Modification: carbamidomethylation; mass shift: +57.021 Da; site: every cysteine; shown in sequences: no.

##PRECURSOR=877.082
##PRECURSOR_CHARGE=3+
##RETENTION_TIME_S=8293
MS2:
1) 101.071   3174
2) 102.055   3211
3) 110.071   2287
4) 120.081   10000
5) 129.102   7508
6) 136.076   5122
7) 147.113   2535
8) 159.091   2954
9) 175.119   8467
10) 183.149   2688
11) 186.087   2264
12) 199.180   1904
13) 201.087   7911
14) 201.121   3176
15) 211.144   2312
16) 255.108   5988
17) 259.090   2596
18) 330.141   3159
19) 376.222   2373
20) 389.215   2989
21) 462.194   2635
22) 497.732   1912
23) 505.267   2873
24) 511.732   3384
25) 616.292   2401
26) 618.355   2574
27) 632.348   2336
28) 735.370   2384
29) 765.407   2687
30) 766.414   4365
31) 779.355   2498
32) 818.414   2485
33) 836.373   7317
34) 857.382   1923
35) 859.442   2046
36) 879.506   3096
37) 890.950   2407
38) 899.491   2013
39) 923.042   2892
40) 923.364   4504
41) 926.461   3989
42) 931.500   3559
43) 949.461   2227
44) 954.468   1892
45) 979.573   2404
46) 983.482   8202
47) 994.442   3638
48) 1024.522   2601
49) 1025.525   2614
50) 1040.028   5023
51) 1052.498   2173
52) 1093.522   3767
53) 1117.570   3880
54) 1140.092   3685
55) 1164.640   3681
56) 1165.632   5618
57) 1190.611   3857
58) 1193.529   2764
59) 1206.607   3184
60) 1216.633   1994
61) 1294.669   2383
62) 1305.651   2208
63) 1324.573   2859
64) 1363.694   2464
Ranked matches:
- KGDSAYLSGDVLVMDELGYMYFR (99%)
Elemental formula: C118H177N27O37S2; Theoretical neutral mass: 2628.2240 Da; Intensity explained: 30%; Cleavages seen: 11 of 22; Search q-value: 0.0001; Species: Mus musculus; Observed mass: 2628.224 Da; Residues the ladder does not order: K1-L7, S8-D10, D15-E16, M20-F22
Peak assignments: 175.119 y1 | 616.292 y4 | 779.355 y5 | 836.373 y6 | 949.461 y7 | 1193.529 y9 | 1324.573 y10 | 818.414 y13 2+ | 735.370 b7 | 994.442 b10 | 497.732 b10 2+ | 1093.522 b11 | 1206.607 b12 | 1305.651 b13 | 102.055 immonium E | 120.081 immonium F | 136.076 immonium Y

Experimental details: This one is from Mus musculus. Conditions of this sample: genotype: wild type; material: bladder; extract: integral membrane fraction (carbonate-extracted); time: adult. The protease here was trypsin.